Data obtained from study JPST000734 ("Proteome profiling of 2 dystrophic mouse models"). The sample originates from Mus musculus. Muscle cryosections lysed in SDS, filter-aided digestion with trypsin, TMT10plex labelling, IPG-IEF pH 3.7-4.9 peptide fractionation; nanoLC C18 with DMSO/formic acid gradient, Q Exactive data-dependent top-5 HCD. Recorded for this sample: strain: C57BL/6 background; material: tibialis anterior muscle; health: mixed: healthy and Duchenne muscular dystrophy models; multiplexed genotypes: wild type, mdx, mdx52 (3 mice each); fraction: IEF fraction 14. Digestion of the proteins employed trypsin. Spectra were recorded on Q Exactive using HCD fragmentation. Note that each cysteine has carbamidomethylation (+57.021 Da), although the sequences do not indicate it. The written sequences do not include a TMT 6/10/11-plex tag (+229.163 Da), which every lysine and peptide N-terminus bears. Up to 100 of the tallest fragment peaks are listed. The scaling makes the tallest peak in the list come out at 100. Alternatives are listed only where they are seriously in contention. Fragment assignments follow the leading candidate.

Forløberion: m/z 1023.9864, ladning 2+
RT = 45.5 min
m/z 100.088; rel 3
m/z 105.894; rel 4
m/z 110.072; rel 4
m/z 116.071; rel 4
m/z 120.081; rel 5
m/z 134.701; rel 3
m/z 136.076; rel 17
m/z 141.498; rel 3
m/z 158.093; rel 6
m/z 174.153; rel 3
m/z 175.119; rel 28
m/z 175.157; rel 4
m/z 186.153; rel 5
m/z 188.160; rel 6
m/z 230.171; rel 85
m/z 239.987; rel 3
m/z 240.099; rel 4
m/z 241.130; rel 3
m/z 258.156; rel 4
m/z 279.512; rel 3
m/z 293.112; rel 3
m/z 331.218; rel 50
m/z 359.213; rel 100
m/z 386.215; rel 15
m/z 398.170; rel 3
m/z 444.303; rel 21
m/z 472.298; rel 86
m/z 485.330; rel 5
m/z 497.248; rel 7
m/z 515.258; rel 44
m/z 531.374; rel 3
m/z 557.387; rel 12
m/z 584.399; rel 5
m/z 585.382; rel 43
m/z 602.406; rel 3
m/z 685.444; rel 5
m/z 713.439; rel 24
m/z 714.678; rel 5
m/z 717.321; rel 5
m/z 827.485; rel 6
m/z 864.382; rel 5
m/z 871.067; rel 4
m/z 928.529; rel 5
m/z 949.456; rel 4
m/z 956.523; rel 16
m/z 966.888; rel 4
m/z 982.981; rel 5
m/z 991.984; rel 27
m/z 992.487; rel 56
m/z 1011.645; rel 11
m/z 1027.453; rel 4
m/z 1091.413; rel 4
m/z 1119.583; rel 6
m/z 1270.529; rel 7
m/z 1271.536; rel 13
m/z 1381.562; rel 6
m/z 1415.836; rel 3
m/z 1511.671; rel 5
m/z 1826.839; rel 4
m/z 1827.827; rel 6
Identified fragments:
175.12  y1 +R
359.21  b1 +E
472.30  b2 +L
585.38  b3 +I
713.44  b4 +Q
827.49  b6 +GG
956.52  b7 +E
1119.58  b8 +Y
158.09  y1-17
258.16  y2-64
386.22  y3-64
515.26  y4-64
717.32  y6-64
864.38  y7-64
1027.45  y8-64
1270.53  y11-64
1511.67  y13-64
331.22  a1
444.30  a2
557.39  a3
685.44  a4
928.53  a7
991.98  prec-64^2
293.11  int EY
398.17  int YFS
120.08  imm F
136.08  imm Y
230.17  whole tag
992.49  prec-64^2 isotope
First choice: ELIQGGEYFSDEQM(ox)R, 99%
Elemental formula: C85[13C]4H136N21[15N]O31S
Calculated monoisotopic mass: 2045.9567 Da
Intensity explained: 83%
Bonds covered: 8 of 14
Measured neutral mass: 2045.958 Da
Residues the ladder does not order: F9-M14